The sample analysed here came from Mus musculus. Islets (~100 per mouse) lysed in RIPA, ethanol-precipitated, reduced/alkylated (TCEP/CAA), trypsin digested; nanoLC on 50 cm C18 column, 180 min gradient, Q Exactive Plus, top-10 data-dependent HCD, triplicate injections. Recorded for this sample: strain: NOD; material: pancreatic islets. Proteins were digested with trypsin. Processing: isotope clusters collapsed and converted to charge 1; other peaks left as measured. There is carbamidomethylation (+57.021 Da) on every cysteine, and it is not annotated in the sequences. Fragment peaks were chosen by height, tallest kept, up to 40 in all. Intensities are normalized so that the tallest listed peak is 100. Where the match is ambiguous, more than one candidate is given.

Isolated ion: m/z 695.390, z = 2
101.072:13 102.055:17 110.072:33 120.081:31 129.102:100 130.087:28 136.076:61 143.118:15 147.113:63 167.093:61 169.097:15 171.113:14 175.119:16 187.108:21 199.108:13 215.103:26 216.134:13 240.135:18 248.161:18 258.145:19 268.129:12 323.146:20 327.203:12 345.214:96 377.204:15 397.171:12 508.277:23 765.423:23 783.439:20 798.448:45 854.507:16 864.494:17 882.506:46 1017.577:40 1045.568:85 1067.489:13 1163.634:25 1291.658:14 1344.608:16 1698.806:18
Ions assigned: 102.06 (Imm-E); 129.10 (y1-H2O); 130.09 (y1-NH3); 136.08 (Imm-Y); 147.11 (y1); 171.11 (int(PT-CO)); 199.11 (int(PT)); 248.16 (y2); 327.20 (y3-H2O); 345.21 (y3); 508.28 (y4); 765.42 (b7-H2O); 783.44 (b7); 854.51 (a8); 864.49 (b8-H2O); 882.51 (b8); 1017.58 (a9); 1045.57 (b9)
Rank 1: RVEPTVTVYPTK [0.90]
Modified residues: none
Backbone bonds with an ion: 5 of 11
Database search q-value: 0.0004
Order taken from the database: R1-T7